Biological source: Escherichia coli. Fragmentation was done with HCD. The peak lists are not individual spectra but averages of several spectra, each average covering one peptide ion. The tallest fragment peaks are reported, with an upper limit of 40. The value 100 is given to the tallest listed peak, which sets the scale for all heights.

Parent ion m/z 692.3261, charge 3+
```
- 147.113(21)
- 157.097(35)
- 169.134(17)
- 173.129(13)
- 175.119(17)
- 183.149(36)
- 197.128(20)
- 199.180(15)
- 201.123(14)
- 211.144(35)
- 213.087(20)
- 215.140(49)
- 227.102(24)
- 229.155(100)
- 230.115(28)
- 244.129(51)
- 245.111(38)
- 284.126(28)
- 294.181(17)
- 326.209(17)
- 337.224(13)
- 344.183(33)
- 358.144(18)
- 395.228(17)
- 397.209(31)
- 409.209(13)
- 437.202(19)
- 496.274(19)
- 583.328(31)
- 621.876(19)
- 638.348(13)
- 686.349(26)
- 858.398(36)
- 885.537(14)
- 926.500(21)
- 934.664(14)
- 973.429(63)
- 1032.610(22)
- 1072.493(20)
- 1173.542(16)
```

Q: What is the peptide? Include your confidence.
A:
* LIQLM(+15.99)NE(+43.99)TVDGDYQTFK, high

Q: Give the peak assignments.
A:
y1: 147.113
y2: 294.181
y3: 395.228
y5: 686.349
y7: 858.398
y8: 973.429
y9: 1072.493
y10: 1173.542
b3-H2O: 337.224
a2: 199.180

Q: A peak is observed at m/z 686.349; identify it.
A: The signal at m/z 686.349 is annotated y5: the last 5 residues (YQTFK), charge 1+.

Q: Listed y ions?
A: y1, y2, y3, y5, y7, y8, y9 and y10.

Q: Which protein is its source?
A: Pyruvate dehydrogenase E1 component (aceE, P0AFG8), residues 311 to 327.